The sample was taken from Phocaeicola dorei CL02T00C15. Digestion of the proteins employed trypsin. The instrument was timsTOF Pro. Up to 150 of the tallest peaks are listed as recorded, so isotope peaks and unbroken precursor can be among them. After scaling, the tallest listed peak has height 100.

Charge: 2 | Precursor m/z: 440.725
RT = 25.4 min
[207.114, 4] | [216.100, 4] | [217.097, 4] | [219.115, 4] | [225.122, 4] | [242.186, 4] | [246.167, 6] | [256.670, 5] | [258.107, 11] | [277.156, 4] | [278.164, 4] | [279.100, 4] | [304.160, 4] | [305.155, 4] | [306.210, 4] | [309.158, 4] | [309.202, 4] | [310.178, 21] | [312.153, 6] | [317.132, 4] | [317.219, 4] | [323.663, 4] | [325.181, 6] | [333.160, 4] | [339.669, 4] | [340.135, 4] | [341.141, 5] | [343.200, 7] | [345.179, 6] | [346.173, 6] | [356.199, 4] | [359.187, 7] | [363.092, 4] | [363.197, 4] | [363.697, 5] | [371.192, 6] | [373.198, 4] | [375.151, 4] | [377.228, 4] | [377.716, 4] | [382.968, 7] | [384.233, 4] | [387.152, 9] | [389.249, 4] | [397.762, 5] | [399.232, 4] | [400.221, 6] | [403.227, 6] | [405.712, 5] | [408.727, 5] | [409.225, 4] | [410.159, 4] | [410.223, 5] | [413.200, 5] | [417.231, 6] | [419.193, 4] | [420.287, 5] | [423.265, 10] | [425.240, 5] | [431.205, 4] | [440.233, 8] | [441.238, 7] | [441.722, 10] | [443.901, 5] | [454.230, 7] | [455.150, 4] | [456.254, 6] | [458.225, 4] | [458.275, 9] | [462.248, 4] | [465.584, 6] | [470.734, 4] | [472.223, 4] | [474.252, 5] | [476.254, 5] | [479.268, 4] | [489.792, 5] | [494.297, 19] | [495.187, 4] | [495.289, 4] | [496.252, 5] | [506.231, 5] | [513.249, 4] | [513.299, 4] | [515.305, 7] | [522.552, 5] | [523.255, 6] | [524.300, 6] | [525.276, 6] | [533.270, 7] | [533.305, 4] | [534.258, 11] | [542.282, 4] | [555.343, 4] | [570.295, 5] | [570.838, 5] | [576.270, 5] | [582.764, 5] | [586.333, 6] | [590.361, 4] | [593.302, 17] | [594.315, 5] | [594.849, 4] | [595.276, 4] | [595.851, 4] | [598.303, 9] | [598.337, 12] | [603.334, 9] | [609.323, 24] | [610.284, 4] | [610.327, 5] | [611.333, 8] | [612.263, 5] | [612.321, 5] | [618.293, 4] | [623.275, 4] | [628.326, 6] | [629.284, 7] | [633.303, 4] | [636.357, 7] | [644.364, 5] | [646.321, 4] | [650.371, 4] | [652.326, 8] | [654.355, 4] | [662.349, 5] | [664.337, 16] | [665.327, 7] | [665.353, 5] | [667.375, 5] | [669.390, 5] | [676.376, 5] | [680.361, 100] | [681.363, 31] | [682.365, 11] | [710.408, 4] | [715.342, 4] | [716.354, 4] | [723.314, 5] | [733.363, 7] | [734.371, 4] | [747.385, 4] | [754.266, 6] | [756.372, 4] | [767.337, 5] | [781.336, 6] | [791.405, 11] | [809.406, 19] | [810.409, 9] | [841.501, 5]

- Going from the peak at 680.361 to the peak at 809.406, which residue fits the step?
  The match is glutamate (E): gap 129.045, residue mass 129.043.

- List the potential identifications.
  - AEADALYK 99%

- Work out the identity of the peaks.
  258.107 (ADA internal) | 310.178 (y2) | 371.192 (ADAL internal) | 387.152 (b4) | 423.265 (y3) | 494.297 (y4) | 609.323 (y5) | 610.327 (y5 isotope) | 662.349 (y6-H2O) | 680.361 (y6) | 681.363 (y6 isotope) | 682.365 (y6 2nd isotope) | 791.405 (y7-H2O) | 809.406 (y7) | 810.409 (y7 isotope)

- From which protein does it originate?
  Family 10 glycosylhydrolase (FSA04_04055, A0A5C6LCR2), residues 75 to 82; number of other genes with the same peptide: 3.

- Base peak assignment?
  Assignment for m/z 680.361: y6, i.e. the last 6 residues (ADALYK), charge 1+.

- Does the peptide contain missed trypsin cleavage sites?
  There are none.